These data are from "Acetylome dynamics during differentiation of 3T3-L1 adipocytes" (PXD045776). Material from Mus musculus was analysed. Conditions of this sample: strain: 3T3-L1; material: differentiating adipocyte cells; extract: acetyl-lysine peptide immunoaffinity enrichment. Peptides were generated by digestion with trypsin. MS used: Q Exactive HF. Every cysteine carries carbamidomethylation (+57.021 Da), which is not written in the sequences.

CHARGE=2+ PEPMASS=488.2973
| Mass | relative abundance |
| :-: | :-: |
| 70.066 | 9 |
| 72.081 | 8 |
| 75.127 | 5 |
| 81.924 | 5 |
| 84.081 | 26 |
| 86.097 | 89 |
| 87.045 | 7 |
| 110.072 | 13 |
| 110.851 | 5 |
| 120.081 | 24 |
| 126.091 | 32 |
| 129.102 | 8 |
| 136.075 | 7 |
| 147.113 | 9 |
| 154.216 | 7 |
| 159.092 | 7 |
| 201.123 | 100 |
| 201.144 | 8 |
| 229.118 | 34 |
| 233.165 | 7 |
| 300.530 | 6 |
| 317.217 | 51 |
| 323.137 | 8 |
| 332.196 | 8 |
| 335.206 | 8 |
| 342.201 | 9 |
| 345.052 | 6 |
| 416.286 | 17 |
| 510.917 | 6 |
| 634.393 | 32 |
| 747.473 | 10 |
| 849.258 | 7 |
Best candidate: DIIFAVK(ac)K (0.98)
PTMs: acetylation on K7
Monoisotopic mass: 974.5801 Da
Precursor mass error: -0.0 ppm
Bonds covered: 5 of 7
Order not shown by the fragments: D1-I2, F4-A5
Matched peaks:
201.123 a2
86.097 L/I immonium
317.217 y2
229.118 b2
634.393 y5
126.091 K(ac)-NH3 immonium
84.081 K-NH3 immonium
120.081 F immonium
416.286 y3
747.473 y6
342.201 b3
147.113 y1
129.102 y1-H2O
72.081 V immonium
332.196 int IFA